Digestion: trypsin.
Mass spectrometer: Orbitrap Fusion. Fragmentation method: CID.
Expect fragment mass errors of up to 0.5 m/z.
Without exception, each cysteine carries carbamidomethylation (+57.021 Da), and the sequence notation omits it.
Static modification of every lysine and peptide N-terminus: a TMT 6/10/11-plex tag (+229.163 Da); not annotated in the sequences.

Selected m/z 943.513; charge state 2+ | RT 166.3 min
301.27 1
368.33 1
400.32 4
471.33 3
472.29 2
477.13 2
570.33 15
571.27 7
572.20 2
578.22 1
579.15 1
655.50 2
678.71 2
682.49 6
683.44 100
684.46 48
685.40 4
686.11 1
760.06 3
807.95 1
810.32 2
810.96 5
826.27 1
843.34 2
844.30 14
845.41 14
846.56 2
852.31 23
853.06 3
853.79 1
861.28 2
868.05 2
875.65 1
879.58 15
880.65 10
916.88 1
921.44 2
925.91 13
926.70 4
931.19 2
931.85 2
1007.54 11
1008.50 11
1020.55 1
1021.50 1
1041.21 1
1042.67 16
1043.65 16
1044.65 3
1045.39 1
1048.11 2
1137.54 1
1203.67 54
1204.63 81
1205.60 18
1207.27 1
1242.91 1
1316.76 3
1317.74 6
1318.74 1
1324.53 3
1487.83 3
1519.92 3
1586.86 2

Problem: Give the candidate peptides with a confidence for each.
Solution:
#1 AVAVIPVYPTDYTTF | 99%

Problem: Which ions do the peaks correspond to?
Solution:
683.44 → b5+
1203.67 → y10+
684.46 → b5+ M+1
1042.67 → b8+
570.33 → b4+
879.58 → b7+
844.30 → y7+
1007.54 → y8+
880.65 → b7+ M+1
571.27 → b4+ M+1
400.32 → b2+
1316.76 → y11+
471.33 → b3+

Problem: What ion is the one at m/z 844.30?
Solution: Assignment for m/z 844.30: y7+, i.e. the last 7 residues (PTDYTTF), charge 1+.